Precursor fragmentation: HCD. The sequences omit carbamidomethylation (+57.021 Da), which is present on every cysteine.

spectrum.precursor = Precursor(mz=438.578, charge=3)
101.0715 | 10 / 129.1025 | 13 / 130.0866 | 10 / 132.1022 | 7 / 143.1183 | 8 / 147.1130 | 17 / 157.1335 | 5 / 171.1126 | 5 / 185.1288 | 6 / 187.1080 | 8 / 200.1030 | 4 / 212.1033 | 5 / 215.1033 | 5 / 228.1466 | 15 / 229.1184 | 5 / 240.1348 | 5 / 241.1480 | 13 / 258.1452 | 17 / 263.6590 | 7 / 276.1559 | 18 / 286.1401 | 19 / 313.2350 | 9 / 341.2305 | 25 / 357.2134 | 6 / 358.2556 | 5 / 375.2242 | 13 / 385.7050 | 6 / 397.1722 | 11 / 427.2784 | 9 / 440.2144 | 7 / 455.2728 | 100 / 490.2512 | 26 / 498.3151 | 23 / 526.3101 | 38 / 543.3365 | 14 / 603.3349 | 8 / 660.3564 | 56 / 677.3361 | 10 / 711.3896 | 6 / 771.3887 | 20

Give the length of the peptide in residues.
Length: 12 residues.

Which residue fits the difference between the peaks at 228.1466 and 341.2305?
The gap amounts to 113.0839; the matching residue is leucine or isoleucine (L/I) at residue mass 113.0841.

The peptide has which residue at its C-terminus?
Lysine (K).

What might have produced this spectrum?
RALNAQGLDVEK
Match confidence: high
Runners-up: nothing close

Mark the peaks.
147.1130 y1, 276.1559 y2, 375.2242 y3, 490.2512 y4, 603.3349 y5, 660.3564 y6, 228.1466 b2, 341.2305 b3, 455.2728 b4, 526.3101 b5, 263.6590 b5^2, 711.3896 b7, 129.1025 y1-H2O, 130.0866 y1-NH3, 258.1452 y2-H2O, 357.2134 y3-H2O, 771.3887 y7-NH3, 385.7050 y7-H2O^2, 313.2350 a3, 427.2784 a4, 498.3151 a5, 143.1183 int(GL-CO), 157.1335 int(AL-CO), 171.1126 int(GL), 185.1288 int(AL), 187.1080 int(DV-CO), 200.1030 int(AQ), 215.1033 int(DV), 229.1184 int(LD), 286.1401 int(GLD), 101.0715 immonium Q

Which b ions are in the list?
b2, b3, b4, b5 and b7.